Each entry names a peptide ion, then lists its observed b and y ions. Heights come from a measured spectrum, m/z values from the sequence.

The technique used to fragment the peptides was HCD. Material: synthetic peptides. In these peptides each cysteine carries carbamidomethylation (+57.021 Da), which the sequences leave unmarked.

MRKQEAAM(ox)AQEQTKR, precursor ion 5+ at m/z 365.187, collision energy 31
144.578 / 17 (b2 2+)
175.119 / 695 (y1)
202.634 / 58 (y3 2+)
266.664 / 25 (y4 2+)
272.655 / 86 (b4 2+)
288.149 / 110 (b2)
303.214 / 313 (y2)
331.185 / 136 (y5 2+)
337.176 / 156 (b5 2+)
372.695 / 451 (b6 2+)
395.214 / 160 (y6 2+)
404.262 / 566 (y3)
408.213 / 1000 (b7 2+)
416.244 / 126 (b3)
430.733 / 247 (y7 2+)
481.731 / 70 (b8 2+)
532.320 / 278 (y4)
544.302 / 96 (b4)
661.363 / 384 (y5)
673.345 / 135 (b5)
744.382 / 60 (b6)
789.421 / 33 (y6)

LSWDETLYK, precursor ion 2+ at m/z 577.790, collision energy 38
147.113 / 666 (y1)
201.123 / 453 (b2)
310.176 / 1000 (y2)
423.260 / 384 (y3)
524.308 / 440 (y4)
653.350 / 350 (y5)
732.320 / 47 (b6)
768.377 / 840 (y6)
954.457 / 343 (y7)
1041.489 / 445 (y8)

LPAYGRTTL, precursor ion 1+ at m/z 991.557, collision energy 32
211.144 / 79 (b2)
282.181 / 99 (b3)
445.245 / 90 (b4)
547.320 / 54 (y5)
658.367 / 307 (b6)
710.383 / 83 (y6)
759.415 / 49 (b7)
781.420 / 48 (y7)
860.462 / 152 (b8)
878.473 / 1000 (y8)

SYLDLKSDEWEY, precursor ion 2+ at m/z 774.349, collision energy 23
182.081 / 557 (y1)
251.103 / 807 (b2)
311.124 / 281 (y2)
364.187 / 243 (b3)
479.214 / 275 (b4)
497.203 / 135 (y3)
526.251 / 22 (b9 2+)
592.298 / 230 (b5)
619.290 / 285 (b10 2+)
649.301 / 34 (y10 2+)
683.812 / 613 (b11 2+)
720.393 / 75 (b6)
807.425 / 45 (b7)
828.305 / 42 (y6)
922.452 / 99 (b8)
956.400 / 304 (y7)
1051.494 / 758 (b9)
1069.484 / 211 (y8)
1184.511 / 465 (y9)
1237.573 / 1000 (b10)
1297.595 / 477 (y10)
1366.616 / 492 (b11)

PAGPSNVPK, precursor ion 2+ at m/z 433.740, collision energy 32
147.113 / 191 (y1)
169.097 / 599 (b2)
226.119 / 192 (b3)
244.166 / 1000 (y2)
321.184 / 75 (y6 2+)
343.234 / 50 (y3)
410.203 / 41 (b5)
524.246 / 202 (b6)
544.309 / 77 (y5)
623.315 / 239 (b7)
641.362 / 215 (y6)
698.383 / 872 (y7)
769.420 / 789 (y8)

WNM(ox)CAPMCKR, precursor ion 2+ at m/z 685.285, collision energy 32
175.119 / 226 (y1)
301.130 / 216 (b2)
303.214 / 51 (y2)
346.173 / 58 (y5 2+)
381.691 / 35 (y6 2+)
448.165 / 134 (b3)
461.706 / 31 (y7 2+)
463.245 / 95 (y3)
535.224 / 245 (y8 2+)
592.246 / 206 (y9 2+)
594.285 / 43 (y4)
598.229 / 29 (b9 2+)
691.338 / 1000 (y5)
762.375 / 396 (y6)
922.406 / 494 (y7)
1069.441 / 127 (y8)
1183.484 / 81 (y9)

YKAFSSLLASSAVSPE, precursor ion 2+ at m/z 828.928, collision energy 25
148.060 / 14 (y1)
245.113 / 1000 (y2)
292.166 / 18 (b2)
332.145 / 373 (y3)
363.203 / 7 (b3)
431.214 / 10 (y4)
455.755 / 1 (b8 2+)
491.274 / 3 (b9 2+)
502.251 / 5 (y5)
510.271 / 8 (b4)
534.790 / 4 (b10 2+)
578.306 / 3 (b11 2+)
589.283 / 7 (y6)
597.303 / 8 (b5)
613.824 / 7 (b12 2+)
663.359 / 6 (b13 2+)
676.315 / 12 (y7)
684.335 / 8 (b6)
706.875 / 23 (b14 2+)
747.352 / 12 (y8)
755.401 / 9 (b15 2+)
797.419 / 21 (b7)
860.436 / 7 (y9)
910.503 / 38 (b8)
973.520 / 2 (y10)
981.540 / 36 (b9)
1060.552 / 1 (y11)
1068.572 / 20 (b10)
1147.584 / 1 (y12)
1155.604 / 12 (b11)
1226.642 / 27 (b12)
1325.710 / 100 (b13)
1365.690 / 1 (y14)
1412.742 / 155 (b14)

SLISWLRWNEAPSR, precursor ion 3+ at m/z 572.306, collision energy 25
175.119 / 26 (y1)
201.123 / 289 (b2)
314.207 / 89 (b3)
359.204 / 43 (y3)
401.239 / 64 (b4)
430.241 / 44 (y4)
508.257 / 46 (y8 2+)
559.283 / 13 (y5)
564.799 / 264 (y9 2+)
657.839 / 678 (y10 2+)
673.326 / 22 (y6)
701.355 / 1000 (y11 2+)
757.897 / 685 (y12 2+)
859.406 / 14 (y7)